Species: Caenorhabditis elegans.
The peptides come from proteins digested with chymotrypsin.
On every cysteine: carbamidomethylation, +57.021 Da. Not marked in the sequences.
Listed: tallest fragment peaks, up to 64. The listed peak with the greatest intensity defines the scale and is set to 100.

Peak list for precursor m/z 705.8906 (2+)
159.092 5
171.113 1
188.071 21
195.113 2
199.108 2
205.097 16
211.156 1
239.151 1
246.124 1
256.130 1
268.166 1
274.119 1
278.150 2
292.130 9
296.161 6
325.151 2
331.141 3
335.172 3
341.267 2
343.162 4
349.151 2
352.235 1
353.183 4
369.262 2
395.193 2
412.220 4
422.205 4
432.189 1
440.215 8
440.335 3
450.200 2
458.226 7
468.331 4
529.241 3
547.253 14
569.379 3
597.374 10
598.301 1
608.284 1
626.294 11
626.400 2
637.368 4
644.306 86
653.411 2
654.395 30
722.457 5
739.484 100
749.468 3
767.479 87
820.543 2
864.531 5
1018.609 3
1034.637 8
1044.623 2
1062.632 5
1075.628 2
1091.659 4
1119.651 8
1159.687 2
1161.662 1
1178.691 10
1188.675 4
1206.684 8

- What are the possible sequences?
  RVIVEGLPPTGSW, very strong

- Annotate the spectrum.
  159.092 [Imm-W], 171.113 [internal-GL], 195.113 [internal-PP], 199.108 [internal-PT], 205.097 [y1], 239.151 [b2-NH3], 256.130 [internal-PTG], 268.166 [internal-GLP], 274.119 [y2-H2O], 278.150 [internal-PPT-H2O], 292.130 [y2], 296.161 [internal-PPT], 331.141 [y3-H2O], 341.267 [a3], 343.162 [internal-PTGS], 349.151 [y3], 352.235 [b3-NH3], 353.183 [internal-PPTG], 369.262 [b3], 432.189 [y4-H2O], 440.215 [internal-PPTGS], 440.335 [a4], 450.200 [y4], 468.331 [b4], 529.241 [y5-H2O], 547.253 [y5], 569.379 [a5], 597.374 [b5], 626.294 [y6-H2O], 626.400 [a6], 637.368 [b6-NH3], 644.306 [y6], 654.395 [b6], 739.484 [a7], 749.468 [b7-H2O], 767.479 [b7], 864.531 [b8], 1034.637 [a10], 1044.623 [b10-H2O], 1062.632 [b10], 1091.659 [a11], 1119.651 [b11], 1178.691 [a12], 1188.675 [b12-H2O], 1206.684 [b12]